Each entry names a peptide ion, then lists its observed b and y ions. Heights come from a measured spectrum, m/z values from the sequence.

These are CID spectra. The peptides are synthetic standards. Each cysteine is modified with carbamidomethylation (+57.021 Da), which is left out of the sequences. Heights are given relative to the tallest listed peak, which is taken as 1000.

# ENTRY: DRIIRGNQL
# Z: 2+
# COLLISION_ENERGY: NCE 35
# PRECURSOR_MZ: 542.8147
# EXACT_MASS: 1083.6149
260.160|3 <y2>
272.135|18 <b2>
294.167|2 <y5(2+)>
327.706|20 <b5(2+)>
356.217|8 <b6(2+)>
374.203|1 <y3>
385.219|6 <b3>
407.251|1 <y7(2+)>
413.238|24 <b7(2+)>
431.225|1 <y4>
477.267|80 <b8(2+)>
485.301|1000 <y8(2+)>
498.303|36 <b4>
587.326|18 <y5>
654.405|10 <b5>
700.410|26 <y6>
711.426|3 <b6>
813.494|57 <y7>
825.469|2 <b7>
953.528|1 <b8>

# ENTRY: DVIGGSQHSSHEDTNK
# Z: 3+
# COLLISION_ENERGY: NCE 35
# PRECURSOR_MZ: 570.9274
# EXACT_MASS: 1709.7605
215.103|106 <b2>
239.119|1 <y4(2+)>
261.156|1 <y2>
328.187|30 <b3>
362.203|26 <y3>
372.170|7 <y6(2+)>
385.208|14 <b4>
397.693|1 <b8(2+)>
415.686|2 <y7(2+)>
441.209|1 <b9(2+)>
442.230|3 <b5>
459.202|9 <y8(2+)>
477.230|5 <y4>
484.725|5 <b10(2+)>
527.731|14 <y9(2+)>
529.262|5 <b6>
553.255|78 <b11(2+)>
591.760|5 <y10(2+)>
606.273|7 <y5>
617.776|1 <b12(2+)>
635.276|35 <y11(2+)>
657.320|1 <b7>
663.787|134 <y12(2+)>
675.289|52 <b13(2+)>
692.298|1000 <y13(2+)>
725.813|2 <b14(2+)>
743.332|5 <y6>
782.835|22 <b15(2+)>
794.379|2 <b8>
830.364|2 <y7>
881.411|1 <b9>
917.396|4 <y8>
968.443|2 <b10>
1054.455|1 <y9>
1182.513|1 <y10>

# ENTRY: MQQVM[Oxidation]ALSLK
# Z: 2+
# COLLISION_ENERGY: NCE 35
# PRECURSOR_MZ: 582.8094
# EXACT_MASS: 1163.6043
260.106|336 <b2>
260.197|336 <y2>
339.696|8 <y6(2+)>
347.229|320 <y3>
388.165|133 <b3>
389.231|13 <y7(2+)>
453.260|47 <y8(2+)>
460.313|100 <y4>
487.233|97 <b4>
517.289|133 <y9(2+)>
531.350|143 <y5>
634.269|53 <b5>
678.385|253 <y6>
705.306|64 <b6>
777.454|352 <y7>
818.390|265 <b7>
905.422|1000 <b8>
905.512|1000 <y8>
1018.506|62 <b9>
1033.571|41 <y9>

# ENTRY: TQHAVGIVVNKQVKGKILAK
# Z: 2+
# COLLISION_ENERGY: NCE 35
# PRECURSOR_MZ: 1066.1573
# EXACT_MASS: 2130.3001
331.234|15 <y3>
367.172|49 <b3>
438.210|101 <b4>
444.318|76 <y4>
510.285|3 <b10(2+)>
537.278|205 <b5>
572.413|18 <y5>
574.333|2 <b11(2+)>
594.299|95 <b6>
629.434|131 <y6>
638.362|2 <b12(2+)>
663.435|13 <y12(2+)>
687.896|24 <b13(2+)>
707.383|242 <b7>
757.529|99 <y7>
769.511|6 <y14(2+)>
780.454|1 <b15(2+)>
806.452|209 <b8>
844.502|85 <b16(2+)>
847.556|33 <y16(2+)>
856.598|62 <y8>
883.075|106 <y17(2+)>
901.044|235 <b17(2+)>
905.520|152 <b9>
951.604|498 <y18(2+)>
957.586|654 <b18(2+)>
984.656|213 <y9>
993.105|1000 <b19(2+)>
1015.633|21 <y19(2+)>
1019.563|77 <b10>
1112.751|82 <y10>
1147.658|96 <b11>
1226.794|198 <y11>
1275.717|41 <b12>
1325.863|255 <y12>
1374.785|127 <b13>
1424.931|289 <y13>
1502.880|153 <b14>
1538.015|56 <y14>
1559.902|21 <b15>
1595.037|368 <y15>
1687.997|102 <b16>
1694.105|158 <y16>
1765.142|70 <y17>
1801.081|21 <b17>
1902.201|13 <y18>

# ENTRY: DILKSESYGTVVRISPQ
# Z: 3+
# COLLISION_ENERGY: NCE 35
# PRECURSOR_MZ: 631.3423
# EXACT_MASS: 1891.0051
229.118|5 <b2>
244.129|136 <y2>
279.168|1 <b5(2+)>
331.161|23 <y3>
342.202|9 <b3>
350.211|3 <y6(2+)>
387.206|2 <b7(2+)>
399.745|6 <y7(2+)>
444.245|11 <y4>
450.269|4 <y8(2+)>
470.297|9 <b4>
478.780|8 <y9(2+)>
497.248|5 <b9(2+)>
547.772|15 <b10(2+)>
557.329|4 <b5>
560.311|16 <y10(2+)>
597.306|26 <b11(2+)>
600.346|26 <y5>
646.840|9 <b12(2+)>
668.349|6 <y12(2+)>
686.372|11 <b6>
699.415|86 <y6>
711.865|24 <y13(2+)>
724.891|33 <b13(2+)>
773.404|10 <b7>
775.912|6 <y14(2+)>
781.433|147 <b14(2+)>
798.483|18 <y7>
824.949|1000 <b15(2+)>
832.454|15 <y15(2+)>
873.475|101 <b16(2+)>
899.531|3 <y8>
936.467|7 <b8>
956.552|3 <y9>
993.489|3 <b9>
1094.536|7 <b10>
1193.605|2 <b11>
1206.648|1 <y11>
1335.690|1 <y12>

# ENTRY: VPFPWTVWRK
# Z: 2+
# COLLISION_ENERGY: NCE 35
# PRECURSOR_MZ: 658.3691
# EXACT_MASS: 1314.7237
197.128|39 <b2>
303.214|17 <y2>
344.197|149 <b3>
345.208|25 <y5(2+)>
438.248|56 <y6(2+)>
441.250|22 <b4>
486.774|766 <y7(2+)>
489.293|97 <y3>
560.309|558 <y8(2+)>
585.316|157 <b9(2+)>
588.362|90 <y4>
608.835|624 <y9(2+)>
627.329|78 <b5>
689.409|155 <y5>
728.377|23 <b6>
827.445|37 <b7>
875.489|136 <y6>
972.541|1000 <y7>
1013.524|12 <b8>
1119.610|256 <y8>
1169.625|19 <b9>
1216.663|19 <y9>

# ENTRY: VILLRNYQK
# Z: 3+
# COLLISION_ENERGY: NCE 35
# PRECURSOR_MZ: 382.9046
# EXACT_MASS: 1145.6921
138.089|1 <y2(2+)>
147.113|1 <y1>
213.160|77 <b2>
275.171|1 <y2>
276.642|1 <y4(2+)>
298.218|2 <b5(2+)>
326.244|5 <b3>
354.693|7 <y5(2+)>
355.240|7 <b6(2+)>
411.235|29 <y6(2+)>
436.771|1 <b7(2+)>
438.235|1 <y3>
439.328|1 <b4>
467.777|1000 <y7(2+)>
500.801|1 <b8(2+)>
524.319|84 <y8(2+)>
552.278|2 <y4>
595.429|1 <b5>
708.379|1 <y5>
709.472|1 <b6>
821.463|1 <y6>
872.535|1 <b7>